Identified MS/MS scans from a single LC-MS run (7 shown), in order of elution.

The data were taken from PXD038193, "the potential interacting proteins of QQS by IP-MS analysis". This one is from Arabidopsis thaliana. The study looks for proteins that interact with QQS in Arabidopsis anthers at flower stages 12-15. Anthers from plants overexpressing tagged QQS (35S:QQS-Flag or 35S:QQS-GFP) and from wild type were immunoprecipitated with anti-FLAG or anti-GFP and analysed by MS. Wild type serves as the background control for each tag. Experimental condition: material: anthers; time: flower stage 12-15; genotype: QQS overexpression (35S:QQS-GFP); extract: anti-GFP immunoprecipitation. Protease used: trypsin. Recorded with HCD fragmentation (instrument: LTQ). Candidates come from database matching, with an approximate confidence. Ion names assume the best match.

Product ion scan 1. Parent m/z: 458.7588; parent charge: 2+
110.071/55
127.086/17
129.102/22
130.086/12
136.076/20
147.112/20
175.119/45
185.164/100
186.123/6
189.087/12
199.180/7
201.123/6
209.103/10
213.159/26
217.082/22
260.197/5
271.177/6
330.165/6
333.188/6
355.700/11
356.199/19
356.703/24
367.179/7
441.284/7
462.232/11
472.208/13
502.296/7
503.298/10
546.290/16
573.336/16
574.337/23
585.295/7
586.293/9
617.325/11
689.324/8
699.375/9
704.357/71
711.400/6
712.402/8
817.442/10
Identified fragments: y(1) at 147.112, y(5) at 546.290, y(6) at 617.325, y(7) at 704.357, y(8) at 817.442, b(2) at 213.159, y(1)-H2O at 129.102, y(1)-NH3 at 130.086, a(2) at 185.164
ID: VLSAGDQVK - almost certain, 98%
Calculated mass: 915.5025 Da
Precursor mass error: +0.5 ppm
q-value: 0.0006

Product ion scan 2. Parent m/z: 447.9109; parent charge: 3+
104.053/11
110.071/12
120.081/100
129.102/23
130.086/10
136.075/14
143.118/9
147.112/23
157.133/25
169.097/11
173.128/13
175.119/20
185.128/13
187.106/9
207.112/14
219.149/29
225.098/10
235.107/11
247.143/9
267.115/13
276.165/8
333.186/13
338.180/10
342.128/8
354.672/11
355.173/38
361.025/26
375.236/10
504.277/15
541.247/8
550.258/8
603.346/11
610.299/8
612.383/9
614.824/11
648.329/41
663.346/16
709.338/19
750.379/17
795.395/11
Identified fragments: y(1) at 175.119, y(3) at 375.236, y(4) at 504.277, b(2) at 225.098, b(3) at 338.180, immonium H at 110.071
ID: SHLVSLSNESLR - highly likely, 90%
Calculated mass: 1340.7048 Da
Precursor mass error: +4.5 ppm
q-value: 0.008

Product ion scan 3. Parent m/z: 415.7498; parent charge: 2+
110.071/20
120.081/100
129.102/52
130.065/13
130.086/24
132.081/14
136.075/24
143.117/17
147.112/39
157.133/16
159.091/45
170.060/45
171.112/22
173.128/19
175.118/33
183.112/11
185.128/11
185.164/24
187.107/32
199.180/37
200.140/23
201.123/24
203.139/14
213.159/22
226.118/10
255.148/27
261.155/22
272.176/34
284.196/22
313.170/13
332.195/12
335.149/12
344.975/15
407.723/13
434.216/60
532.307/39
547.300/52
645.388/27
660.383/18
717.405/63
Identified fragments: y(1) at 175.118, y(2) at 335.149, y(3) at 434.216, y(4) at 547.300, y(5) at 660.383, y(6) at 717.405, b(2) at 171.112, b(3) at 284.196, a(2) at 143.117
ID: LGLIVC[Carbamidomethyl]R - almost certain, 99%
Calculated mass: 829.4844 Da
Precursor mass error: +0.8 ppm
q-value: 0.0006
Protein match: Sm-like protein LSM7 (LSM7, Q9SI54)

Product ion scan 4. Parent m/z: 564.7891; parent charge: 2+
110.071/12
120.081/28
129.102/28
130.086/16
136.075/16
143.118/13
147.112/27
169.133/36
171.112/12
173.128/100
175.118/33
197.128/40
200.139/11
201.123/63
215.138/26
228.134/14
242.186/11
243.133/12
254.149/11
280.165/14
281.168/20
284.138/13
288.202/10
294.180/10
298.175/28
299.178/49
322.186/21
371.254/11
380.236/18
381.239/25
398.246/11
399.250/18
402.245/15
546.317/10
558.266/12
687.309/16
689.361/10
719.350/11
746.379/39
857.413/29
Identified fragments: y(1) at 175.118, y(4) at 558.266, y(5) at 687.309, y(7) at 857.413, b(3)-H2O at 254.149, immonium Y at 136.075
ID: GTIGLEYYGR - highly likely, 90%
Calculated mass: 1127.5611 Da
Precursor mass error: +2.2 ppm
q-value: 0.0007
Protein match: Alpha,alpha-trehalose-phosphate synthase [UDP-forming] 5 (TPS5, O23617)

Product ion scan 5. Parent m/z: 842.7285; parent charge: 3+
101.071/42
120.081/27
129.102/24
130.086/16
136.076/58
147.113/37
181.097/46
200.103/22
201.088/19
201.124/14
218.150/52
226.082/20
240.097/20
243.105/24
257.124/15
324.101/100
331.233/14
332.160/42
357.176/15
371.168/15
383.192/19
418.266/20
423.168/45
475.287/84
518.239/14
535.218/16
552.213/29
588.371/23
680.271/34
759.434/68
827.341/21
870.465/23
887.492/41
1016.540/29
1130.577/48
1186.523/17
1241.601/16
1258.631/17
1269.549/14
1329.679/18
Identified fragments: y(1) at 147.113, y(2) at 218.150, y(3) at 331.233, y(4) at 418.266, y(5) at 475.287, y(6) at 588.371, y(8) at 759.434, y(9) at 887.492, y(10) at 1016.540, y(11) at 1130.577, y(12) at 1258.631, y(13) at 1329.679, b(2) at 324.101, b(3) at 423.168, b(4) at 552.213, b(5) at 680.271, b(6) at 827.341, y(1)-H2O at 129.102, y(1)-NH3 at 130.086, y(2)-NH3 at 201.124, y(9)-NH3 at 870.465, y(12)-NH3 at 1241.601, internal QA at 200.103, internal QQ at 257.124, internal VEQ at 357.176, internal NQQ at 371.168, immonium Q at 101.071, immonium F at 120.081, immonium Y at 136.076
ID: YC[Carbamidomethyl]VEQFNQQAQNEQGNIGSIAK - almost certain, 99%
Calculated mass: 2525.1605 Da
Precursor mass error: +1.3 ppm
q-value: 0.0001

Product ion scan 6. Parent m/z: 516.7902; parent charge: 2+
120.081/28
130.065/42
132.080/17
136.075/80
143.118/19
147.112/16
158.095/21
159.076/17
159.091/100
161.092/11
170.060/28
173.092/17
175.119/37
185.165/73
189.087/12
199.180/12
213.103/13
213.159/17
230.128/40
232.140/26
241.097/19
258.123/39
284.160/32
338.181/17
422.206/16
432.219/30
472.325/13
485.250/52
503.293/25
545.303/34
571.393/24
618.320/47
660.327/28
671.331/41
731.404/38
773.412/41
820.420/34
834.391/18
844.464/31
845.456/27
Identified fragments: y(1) at 175.119, y(2) at 232.140, y(5) at 503.293, y(6) at 618.320, y(7) at 731.404, b(2) at 189.087, b(3)-H2O at 284.160, a(2) at 161.092
ID: STLLDSLAGR - highly likely, 90%
Calculated mass: 1031.5611 Da
Precursor mass error: +4.6 ppm
Likely also present: WALDIAEGR (2+), giving b(2) at 258.123, y(4) at 432.219, y(5) at 545.303, y(6) at 660.327, y(7) at 773.412

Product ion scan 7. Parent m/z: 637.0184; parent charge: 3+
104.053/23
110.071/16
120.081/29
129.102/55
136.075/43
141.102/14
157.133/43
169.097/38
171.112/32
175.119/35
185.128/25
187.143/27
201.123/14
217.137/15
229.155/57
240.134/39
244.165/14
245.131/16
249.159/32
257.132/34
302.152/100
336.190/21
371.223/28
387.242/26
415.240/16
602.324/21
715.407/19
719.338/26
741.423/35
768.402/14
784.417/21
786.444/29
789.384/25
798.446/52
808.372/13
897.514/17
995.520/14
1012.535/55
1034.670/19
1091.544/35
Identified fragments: y(1) at 175.119, y(6) at 741.423, y(7) at 798.446, b(3) at 371.223, b(7) at 784.417, b(8) at 897.514, b(9) at 1012.535, b(9)-NH3 at 995.520
ID: KLEPTNTIDVGPNLLER - highly likely, 90%
Calculated mass: 1908.0316 Da
Precursor mass error: +0.9 ppm
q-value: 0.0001